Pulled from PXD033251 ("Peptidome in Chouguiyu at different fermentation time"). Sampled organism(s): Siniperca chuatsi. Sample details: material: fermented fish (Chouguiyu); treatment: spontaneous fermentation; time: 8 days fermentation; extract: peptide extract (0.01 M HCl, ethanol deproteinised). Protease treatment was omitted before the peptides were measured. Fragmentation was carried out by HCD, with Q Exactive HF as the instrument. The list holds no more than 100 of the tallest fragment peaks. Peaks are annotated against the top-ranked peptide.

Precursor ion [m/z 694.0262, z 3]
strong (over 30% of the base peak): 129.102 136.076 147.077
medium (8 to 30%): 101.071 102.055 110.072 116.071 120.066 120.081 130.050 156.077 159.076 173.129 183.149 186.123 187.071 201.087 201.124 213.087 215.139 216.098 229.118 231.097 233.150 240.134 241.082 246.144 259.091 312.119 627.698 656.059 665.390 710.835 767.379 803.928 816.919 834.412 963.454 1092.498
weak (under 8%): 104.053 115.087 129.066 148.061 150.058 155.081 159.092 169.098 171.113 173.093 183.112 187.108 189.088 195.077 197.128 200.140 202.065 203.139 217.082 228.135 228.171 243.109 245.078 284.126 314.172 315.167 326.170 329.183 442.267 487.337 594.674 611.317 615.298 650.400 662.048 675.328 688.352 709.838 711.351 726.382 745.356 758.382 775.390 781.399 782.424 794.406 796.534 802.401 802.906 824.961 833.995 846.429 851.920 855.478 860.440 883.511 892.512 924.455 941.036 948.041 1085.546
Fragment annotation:
101.07,imm(Q)
102.06,y1-H2O
120.07,y1
136.08,imm(Y)
159.08,a2
187.07,b2
215.14,y2-H2O
233.15,y2
314.17,internal-EAL
315.17,internal-VSQ
329.18,internal-KEA
442.27,internal-KEAL
675.33,b11²⁺
688.35,precursor-NH3³⁺
710.84,b12²⁺
758.38,b13-H2O²⁺
767.38,b13²⁺
816.92,b14²⁺
834.41,b7
851.92,b15-NH3²⁺
860.44,b15²⁺
924.46,b16²⁺
963.45,b8
1092.50,b9
Possible identities:
  GEYSRQLEEKEALVSQLT (confident)
Mods: none | Molecular formula: C89H146N24O33 | Theoretical neutral mass: 2079.0484 Da | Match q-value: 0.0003 | Measured neutral mass: 2079.057 Da | Residues whose order the peaks leave open: G1-E2, Y3-L7, K10-E11